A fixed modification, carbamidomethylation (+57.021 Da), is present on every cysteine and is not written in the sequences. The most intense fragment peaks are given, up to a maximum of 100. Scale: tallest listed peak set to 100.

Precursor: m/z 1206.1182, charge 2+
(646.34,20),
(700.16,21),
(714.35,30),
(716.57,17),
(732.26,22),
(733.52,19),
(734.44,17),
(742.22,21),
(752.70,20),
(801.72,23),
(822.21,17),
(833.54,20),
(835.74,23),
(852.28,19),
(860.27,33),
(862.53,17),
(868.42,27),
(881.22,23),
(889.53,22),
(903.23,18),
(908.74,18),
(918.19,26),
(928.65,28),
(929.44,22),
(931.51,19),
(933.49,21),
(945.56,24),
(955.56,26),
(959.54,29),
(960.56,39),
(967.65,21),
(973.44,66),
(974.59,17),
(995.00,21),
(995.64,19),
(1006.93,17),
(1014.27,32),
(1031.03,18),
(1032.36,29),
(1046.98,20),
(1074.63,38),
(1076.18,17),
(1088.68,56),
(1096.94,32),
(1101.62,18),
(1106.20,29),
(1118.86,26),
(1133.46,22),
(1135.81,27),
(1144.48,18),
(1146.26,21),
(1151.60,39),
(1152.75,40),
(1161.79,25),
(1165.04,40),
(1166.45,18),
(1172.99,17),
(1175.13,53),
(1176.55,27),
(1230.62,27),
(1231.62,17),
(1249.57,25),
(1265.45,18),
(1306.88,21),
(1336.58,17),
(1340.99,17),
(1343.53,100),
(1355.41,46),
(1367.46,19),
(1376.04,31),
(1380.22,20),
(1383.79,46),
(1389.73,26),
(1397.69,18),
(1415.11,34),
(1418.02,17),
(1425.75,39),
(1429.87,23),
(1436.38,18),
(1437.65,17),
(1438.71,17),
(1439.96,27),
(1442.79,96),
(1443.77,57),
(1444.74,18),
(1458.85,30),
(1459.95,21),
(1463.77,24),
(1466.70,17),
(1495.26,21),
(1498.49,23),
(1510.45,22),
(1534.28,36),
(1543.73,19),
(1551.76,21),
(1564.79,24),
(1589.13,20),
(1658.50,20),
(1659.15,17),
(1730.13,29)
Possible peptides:
  ISEESDAKLKEIVTNFLAGFEA (confidence 99%)
Mods: none
Chemical formula: C108H171N25O37
Calculated monoisotopic mass: 2410.2268 Da
Mass error: -2.0 ppm
Explained intensity: 23%
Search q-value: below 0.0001
Source protein: ATP synthase F(1) complex subunit alpha, mitochondrial (ATP5F1A, P19483)
Protein positions: 532-553
Annotation: b7-H2O = 714.35, b7 = 732.26, b8 = 860.27, y8 = 868.42, y17(2+) = 933.49, b9 = 973.44, b9 M+1 = 974.59, b10 = 1101.62, y20(2+) = 1106.20, b11 = 1230.62, b11 M+1 = 1231.62, b12 = 1343.53, b13 = 1442.79, b13 M+1 = 1443.77, b14 = 1543.73, y14 = 1551.76

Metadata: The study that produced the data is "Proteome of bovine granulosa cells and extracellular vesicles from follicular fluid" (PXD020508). The biological material was derived from Bos taurus. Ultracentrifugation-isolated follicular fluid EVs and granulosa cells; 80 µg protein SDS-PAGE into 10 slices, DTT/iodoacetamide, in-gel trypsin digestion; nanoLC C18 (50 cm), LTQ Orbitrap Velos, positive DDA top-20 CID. Sample conditions: material: granulosa cells; setting: small antral follicles 3-6 mm; extract: SDS-PAGE 10 bands, in-gel trypsin digest. enzyme=trypsin. Note that the instrument was LTQ Orbitrap Velos. The fragment scans are low resolution (about ±0.5 m/z).